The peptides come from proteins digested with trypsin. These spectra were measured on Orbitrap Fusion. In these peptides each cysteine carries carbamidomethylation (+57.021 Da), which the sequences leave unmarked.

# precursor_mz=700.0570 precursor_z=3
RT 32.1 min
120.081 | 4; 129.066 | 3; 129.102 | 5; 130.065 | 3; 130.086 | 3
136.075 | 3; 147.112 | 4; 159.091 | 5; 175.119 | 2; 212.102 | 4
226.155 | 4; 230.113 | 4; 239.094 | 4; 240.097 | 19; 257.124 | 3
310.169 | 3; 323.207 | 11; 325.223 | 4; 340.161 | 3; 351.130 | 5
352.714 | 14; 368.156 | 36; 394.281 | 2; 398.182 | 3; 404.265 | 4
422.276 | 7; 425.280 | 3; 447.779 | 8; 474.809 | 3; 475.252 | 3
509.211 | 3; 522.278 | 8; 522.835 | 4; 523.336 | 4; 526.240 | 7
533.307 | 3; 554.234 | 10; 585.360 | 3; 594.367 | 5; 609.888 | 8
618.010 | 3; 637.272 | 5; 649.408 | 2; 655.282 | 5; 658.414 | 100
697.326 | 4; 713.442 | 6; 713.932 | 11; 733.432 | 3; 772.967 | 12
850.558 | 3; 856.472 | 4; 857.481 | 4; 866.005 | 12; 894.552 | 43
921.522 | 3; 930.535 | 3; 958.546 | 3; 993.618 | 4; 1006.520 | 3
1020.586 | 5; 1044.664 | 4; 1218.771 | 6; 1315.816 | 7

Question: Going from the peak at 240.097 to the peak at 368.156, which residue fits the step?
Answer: That is a gap of 128.059, so it matches glutamine (Q) (residue mass 128.059).

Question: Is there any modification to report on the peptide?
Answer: Yes, it is modified: cyclisation to pyroglutamate on the N-terminus.

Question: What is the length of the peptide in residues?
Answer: 18 residues.

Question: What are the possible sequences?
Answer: (pyro)-QQQWTQPPKVPQGRPIVK (confidence 99%)

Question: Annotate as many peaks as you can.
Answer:
129.102 → y(1)-H2O
130.086 → y(1)-NH3
147.112 → y(1)
159.091 → imm W
212.102 → a(2)
226.155 → internal PK
230.113 → internal TQ
240.097 → b(2)
257.124 → internal QQ
323.207 → internal PPK
325.223 → internal PKV
340.161 → a(3)
351.130 → b(3)-NH3
368.156 → b(3)
422.276 → internal PPKV
447.779 → y(8) 2+
526.240 → a(4)
554.234 → b(4)
609.888 → y(11) 2+
637.272 → b(5)-H2O
655.282 → b(5)
658.414 → y(12) 2+
713.932 → y(13)-NH3 2+
772.967 → y(14) 2+
866.005 → y(15) 2+
894.552 → y(8)
921.522 → y(16)-NH3 2+
993.618 → y(9)
1218.771 → y(11)
1315.816 → y(12)

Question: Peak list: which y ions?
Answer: y1, y8, y9, y11, y12, y14 and y15.

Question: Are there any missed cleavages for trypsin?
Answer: 1 altogether: after K9.

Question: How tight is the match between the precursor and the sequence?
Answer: theoretical_mz=700.0567; error=+0.4 ppm.